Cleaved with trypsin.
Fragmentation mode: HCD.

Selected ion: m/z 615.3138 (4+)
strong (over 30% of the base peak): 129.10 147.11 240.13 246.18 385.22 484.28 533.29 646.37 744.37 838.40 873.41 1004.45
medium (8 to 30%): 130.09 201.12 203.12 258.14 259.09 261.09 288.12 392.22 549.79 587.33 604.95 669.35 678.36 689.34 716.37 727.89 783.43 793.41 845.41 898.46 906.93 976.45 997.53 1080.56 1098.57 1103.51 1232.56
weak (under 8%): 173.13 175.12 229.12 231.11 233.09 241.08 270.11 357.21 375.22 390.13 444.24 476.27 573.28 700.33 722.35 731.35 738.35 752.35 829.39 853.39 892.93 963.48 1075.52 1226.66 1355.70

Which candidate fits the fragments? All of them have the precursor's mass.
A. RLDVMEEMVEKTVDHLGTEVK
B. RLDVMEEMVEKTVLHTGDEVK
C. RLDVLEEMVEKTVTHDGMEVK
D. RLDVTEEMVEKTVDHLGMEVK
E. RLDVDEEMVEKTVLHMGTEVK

A
Compare the matched b and y ions: 30 for A, 21 for B, 6 for C, 7 for D and 9 for E.

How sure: very strong
What each peak is:
147.11: y1
246.18: y2
375.22: y3
476.27: y4
533.29: y5
646.37: y6
783.43: y7
392.22: y7^2
898.46: y8
997.53: y9
1098.57: y10
549.79: y10^2
1226.66: y11
1355.70: y12
678.36: y12^2
727.89: y13^2
793.41: y14^2
385.22: b3
484.28: b4
744.37: b6
873.41: b7
1004.45: b8
1103.51: b9
1232.56: b10
731.35: b12^2
838.40: b14^2
906.93: b15^2
604.95: b15^3
963.48: b16^2
738.35: b19^3
129.10: y1-H2O
130.09: y1-NH3
357.21: y3-H2O
258.14: y5-H2O^2
1080.56: y10-H2O
669.35: y12-H2O^2
722.35: b12-H2O^2
829.39: b14-H2O^2
716.37: a6
845.41: a7
976.45: a8
1075.52: a9
173.13: internal TV-CO
201.12: internal TV
203.12: internal VM-CO
229.12: internal LD
231.11: internal VM
233.09: internal ME-CO
241.08: internal EE-H2O
259.09: internal EE
261.09: internal ME
270.11: internal GTE-H2O
288.12: internal GTE
390.13: internal MEE
444.24: internal KTVD